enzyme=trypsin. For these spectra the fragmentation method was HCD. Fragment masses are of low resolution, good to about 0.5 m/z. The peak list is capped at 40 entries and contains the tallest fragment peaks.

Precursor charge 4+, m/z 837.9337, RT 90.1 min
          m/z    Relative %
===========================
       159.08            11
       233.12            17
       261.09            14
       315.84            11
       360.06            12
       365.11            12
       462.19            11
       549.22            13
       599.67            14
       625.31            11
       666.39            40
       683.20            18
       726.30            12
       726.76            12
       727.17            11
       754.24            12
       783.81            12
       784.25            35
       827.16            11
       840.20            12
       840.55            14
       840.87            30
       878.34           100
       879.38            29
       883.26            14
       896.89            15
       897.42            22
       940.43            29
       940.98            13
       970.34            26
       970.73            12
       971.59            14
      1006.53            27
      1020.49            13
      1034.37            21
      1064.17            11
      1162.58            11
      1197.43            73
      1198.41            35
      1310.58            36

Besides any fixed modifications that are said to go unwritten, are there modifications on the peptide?
No.

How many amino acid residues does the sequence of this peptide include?
32 residues.

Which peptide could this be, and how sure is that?
YPPPAVEADAADIVFLIDSSDGVKPDGIAHIR (confidence 99%)

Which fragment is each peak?
233.12 = a2, 261.09 = b2, 625.31 = b6, 666.39 = y6, 726.30 = a7 or y14 2+, 754.24 = b7, 784.25 = y15 2+, 840.87 = y16 2+, 878.34 = y8, 879.38 = y8 M+1, 897.42 = y17 2+, 940.43 = b9, 970.34 = y18 2+, 1006.53 = y9, 1020.49 = y19 2+, 1162.58 = y11, 1197.43 = b12, 1198.41 = b12 M+1, 1310.58 = b13

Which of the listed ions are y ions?
y6, y8, y9, y11, y15, y16, y17, y18 and y19.

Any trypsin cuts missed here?
None were missed.

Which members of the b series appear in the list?
b2, b6, b7, b9, b12 and b13.

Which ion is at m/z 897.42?
At m/z 897.42 the ion is y17 2+, which denotes the last 17 residues (LIDSSDGVKPDGIAHIR), charge 2+.